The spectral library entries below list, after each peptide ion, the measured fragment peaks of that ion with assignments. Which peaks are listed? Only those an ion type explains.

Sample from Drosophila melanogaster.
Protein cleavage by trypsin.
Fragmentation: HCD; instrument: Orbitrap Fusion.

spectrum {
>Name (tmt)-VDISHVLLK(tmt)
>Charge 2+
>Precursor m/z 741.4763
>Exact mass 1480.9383
[444.265,100.0] = b2
[230.170,98.8] = whole tag
[376.275,77.0] = y1
[602.443,70.6] = y3
[781.440,61.1] = b5
[880.509,48.9] = b6
[489.359,42.3] = y2
[644.381,39.2] = b4
[701.512,35.4] = y4
[993.592,33.0] = b7
[557.349,28.7] = b3
[925.603,28.2] = y6
[838.571,21.2] = y5
[329.238,20.4] = b1
[301.243,19.5] = a1
[753.445,19.3] = a5
[1038.686,18.2] = y7
[1153.713,16.4] = y8
[1106.676,16.3] = b8
[763.429,12.1] = b5-H2O
[391.223,9.6] = b5²⁺
[852.514,9.4] = a6
[529.354,7.5] = a3
[732.471,7.5] = p-H2O²⁺
[437.251,7.0] = int ISHV
[626.370,6.9] = b4-H2O
[440.758,5.3] = b6²⁺
[453.208,5.2] = int DISH
[324.166,5.0] = int SHV
[616.385,4.2] = a4
[225.098,3.8] = int SH
}
Assignment confidence: firm

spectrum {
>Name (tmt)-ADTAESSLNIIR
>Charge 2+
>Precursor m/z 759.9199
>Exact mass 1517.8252
[416.234,100.0] = b2
[1103.605,86.3] = y10
[175.119,84.3] = y1
[230.170,76.1] = whole tag
[1118.552,71.7] = b9
[891.426,56.9] = b7
[717.362,53.1] = b5
[802.478,50.5] = y7
[873.415,43.9] = b7-H2O
[588.319,37.2] = b4
[1218.633,32.3] = y11
[301.207,31.4] = b1
[804.394,28.9] = b6
[273.212,27.9] = a1
[1004.510,27.6] = b8
[517.282,26.5] = b3
[1002.558,26.4] = y9
[750.915,24.2] = p-H2O²⁺
[271.176,22.6] = y2-NH3
[931.521,16.9] = y8
[228.134,16.6] = int LN
[498.303,15.2] = y4-NH3
[1231.638,14.7] = b10
[786.383,13.9] = b6-H2O
[986.499,12.7] = b8-H2O
[288.203,12.7] = y2
[401.287,11.1] = y3
[715.446,11.0] = y6
[689.367,10.8] = a5
[158.092,9.8] = y1-NH3
[489.287,9.2] = a3
[515.330,9.1] = y4
[628.414,8.7] = y5
[1090.558,8.4] = a9
[863.431,8.1] = a7
[200.139,8.0] = int LN-CO
[560.324,7.7] = a4
[402.198,7.3] = int SSLN
[976.515,7.0] = a8
[1085.596,6.4] = y10-H2O
[384.260,5.7] = y3-NH3
[315.166,5.5] = int SLN
[341.218,5.5] = int LNI
[1100.542,5.1] = b9-H2O
}
Assignment confidence: firm

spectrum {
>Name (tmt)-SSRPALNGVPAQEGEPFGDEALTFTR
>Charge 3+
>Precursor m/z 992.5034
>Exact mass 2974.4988
[1083.646,100.0] = a9
[1253.614,90.9] = y11
[542.327,57.2] = b3-H2O
[837.446,53.0] = y7
[506.790,41.4] = b8²⁺
[1111.641,41.0] = b9
[1009.494,38.6] = y9
[556.324,36.7] = b9²⁺
[1012.573,28.5] = b8
[708.403,28.2] = y6
[1156.561,24.5] = y10
[230.170,22.0] = whole tag
[297.155,20.7] = int PAQ
[1439.678,20.6] = y13
[175.119,19.4] = y1
[704.398,17.3] = b12²⁺
[861.951,16.7] = b15²⁺
[640.369,16.3] = b11²⁺
[417.176,15.7] = int PFGD
[217.133,15.7] = int PF-CO
[995.546,15.1] = b8-NH3
[1094.614,12.7] = b9-NH3
[768.919,12.5] = b13²⁺
[524.282,12.4] = y4
[604.850,12.4] = b10²⁺
[797.431,11.8] = b14²⁺
[1251.736,11.2] = a11
[952.472,10.7] = y8
[711.398,10.7] = b5-NH3
[426.198,10.1] = int PAQE
[984.578,10.1] = a8
[169.097,9.7] = int PA
[1865.874,9.5] = y17 iso1
[543.308,9.2] = b3-NH3
[560.335,9.2] = b3
[478.279,8.6] = b7²⁺
[617.256,8.3] = int PFGDEA
[1568.714,8.0] = y14
[141.102,7.9] = int PA-CO
[637.365,7.6] = y5
[824.482,7.4] = b6-NH3
[1864.867,7.4] = y17
[423.235,7.3] = y3
[498.276,6.9] = b8-NH3²⁺
[1279.730,6.7] = b11
[546.219,6.5] = int PFGDE
[955.554,6.4] = b7
[120.081,6.3] = immonium F
[819.435,5.7] = y7-H2O
[938.523,5.6] = b7-NH3
[1235.600,5.6] = y11-H2O
[612.261,5.5] = int PAQEGE
[245.128,5.5] = int PF
}
Assignment confidence: firm

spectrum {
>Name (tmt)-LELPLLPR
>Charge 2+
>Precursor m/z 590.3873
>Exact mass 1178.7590
[585.380,100.0] = b3
[795.517,91.9] = b5
[230.170,68.9] = whole tag
[472.296,68.6] = b2
[255.145,67.3] = y2-NH3
[708.476,49.6] = y6
[595.392,39.6] = y5
[837.518,34.4] = y7
[908.601,33.9] = b6
[272.171,32.5] = y2
[343.254,27.6] = b1
[682.433,24.8] = b4
[175.119,23.9] = y1
[767.522,20.9] = a5
[315.259,17.8] = a1
[444.301,13.4] = a2
[557.385,12.6] = a3
[211.144,11.2] = int LP
[880.607,10.2] = a6
[368.229,8.9] = y3-NH3
[324.227,8.4] = int LPL
[158.092,8.0] = y1-NH3
[385.255,5.8] = y3
[453.270,5.4] = int ELPL
[183.149,5.2] = int LP-CO
[578.367,5.0] = y5-NH3
[581.381,3.0] = p-H2O²⁺
}
Assignment confidence: firm

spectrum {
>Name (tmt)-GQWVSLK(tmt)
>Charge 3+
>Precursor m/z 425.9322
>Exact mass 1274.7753
[415.250,100.0] = b2
[576.392,76.0] = y3
[376.275,64.5] = y1
[601.329,49.7] = b3
[573.335,46.4] = a3
[159.092,37.8] = immonium W
[387.255,33.3] = a2
[230.170,21.8] = whole tag
[489.360,21.5] = y2
[287.191,21.3] = b1
[769.420,4.5] = b5-H2O
[700.398,4.4] = b4
[675.460,3.3] = y4
[672.403,3.1] = a4
[558.381,2.8] = y3-H2O
[259.197,2.7] = a1
[359.249,1.9] = y1-NH3
[787.430,1.7] = b5
[584.303,1.4] = b3-NH3
}
Assignment confidence: firm

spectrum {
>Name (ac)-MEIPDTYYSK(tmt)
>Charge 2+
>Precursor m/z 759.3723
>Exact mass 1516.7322
[626.371,100.0] = y3
[1102.561,93.0] = y7
[463.307,91.9] = y2
[174.058,86.2] = b1
[230.170,72.0] = whole tag
[303.101,69.2] = b2
[376.275,58.5] = y1
[789.434,45.1] = y4
[890.482,44.4] = y5
[314.134,44.0] = int PDT
[213.087,42.4] = int PD
[146.063,38.7] = a1
[1005.508,25.9] = y6
[296.124,25.6] = int PDT-H2O
[185.092,12.5] = int PD-CO
[136.076,12.2] = immonium Y
[237.123,9.2] = int TY-CO
[1084.552,8.5] = y7-H2O
[477.198,7.9] = int PDTY
[217.082,4.9] = int DT
[987.497,4.8] = y6-H2O
[872.472,4.5] = y5-H2O
[265.118,4.5] = int TY
[608.361,4.4] = y3-H2O
[445.297,2.8] = y2-H2O
[416.185,2.6] = b3
[542.779,2.6] = y7-H2O²⁺
}
Assignment confidence: firm